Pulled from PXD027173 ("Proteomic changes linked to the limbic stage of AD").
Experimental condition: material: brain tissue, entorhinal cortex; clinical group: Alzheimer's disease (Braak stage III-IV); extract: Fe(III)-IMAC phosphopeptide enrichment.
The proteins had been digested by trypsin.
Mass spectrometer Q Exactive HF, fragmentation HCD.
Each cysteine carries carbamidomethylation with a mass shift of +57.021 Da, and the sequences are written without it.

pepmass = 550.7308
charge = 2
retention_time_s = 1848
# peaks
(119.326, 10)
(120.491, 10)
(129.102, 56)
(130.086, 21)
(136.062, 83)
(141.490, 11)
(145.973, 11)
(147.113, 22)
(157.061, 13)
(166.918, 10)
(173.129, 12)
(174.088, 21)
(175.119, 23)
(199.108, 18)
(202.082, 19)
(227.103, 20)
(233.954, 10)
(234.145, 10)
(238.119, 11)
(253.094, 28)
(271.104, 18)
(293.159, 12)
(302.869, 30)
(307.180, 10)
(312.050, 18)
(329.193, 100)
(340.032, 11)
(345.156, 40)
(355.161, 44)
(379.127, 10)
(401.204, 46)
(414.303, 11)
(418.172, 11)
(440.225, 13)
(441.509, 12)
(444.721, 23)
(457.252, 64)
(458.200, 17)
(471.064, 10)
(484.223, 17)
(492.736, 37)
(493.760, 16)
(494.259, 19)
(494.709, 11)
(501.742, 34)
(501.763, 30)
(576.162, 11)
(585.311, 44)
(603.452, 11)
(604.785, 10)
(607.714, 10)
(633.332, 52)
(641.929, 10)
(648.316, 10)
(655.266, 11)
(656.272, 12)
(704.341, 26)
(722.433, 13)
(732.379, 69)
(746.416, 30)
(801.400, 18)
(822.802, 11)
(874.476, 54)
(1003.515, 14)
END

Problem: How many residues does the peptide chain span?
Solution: 9 residues.

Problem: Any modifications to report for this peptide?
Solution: Yes, specifically phosphorylation on S3.

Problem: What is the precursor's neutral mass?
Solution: With 1.00728 as the proton mass, (m/z − 1.00728) × 2 = 1099.447 Da.

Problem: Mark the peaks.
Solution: {"175.119": "y(1) +R", "329.193": "y(3) +PG", "457.252": "y(4) +Q", "585.311": "y(5) +Q", "293.159": "y(5)^2+", "732.379": "y(6) +F", "202.082": "b(2) +NS", "440.225": "y(4)-NH3", "801.400": "y(7)-H3PO4", "401.204": "y(7)-H3PO4^2+", "444.721": "y(8)-H3PO4^2+", "271.104": "b(3)-H3PO4", "418.172": "b(4)-H3PO4", "174.088": "a(2)", "501.742": "parent-H3PO4^2+"}

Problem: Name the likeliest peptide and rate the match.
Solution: NSS[Phospho]FQQPGR
Match confidence: confident
Not ruled out: none

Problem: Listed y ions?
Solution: y1, y3, y4, y5 and y6.

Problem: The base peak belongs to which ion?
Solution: m/z 329.193 corresponds to y(3), i.e. the last 3 residues (PGR), charge 1+.

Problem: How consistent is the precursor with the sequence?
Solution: Since the calculated m/z is 550.7297, the error works out to +2.1 ppm.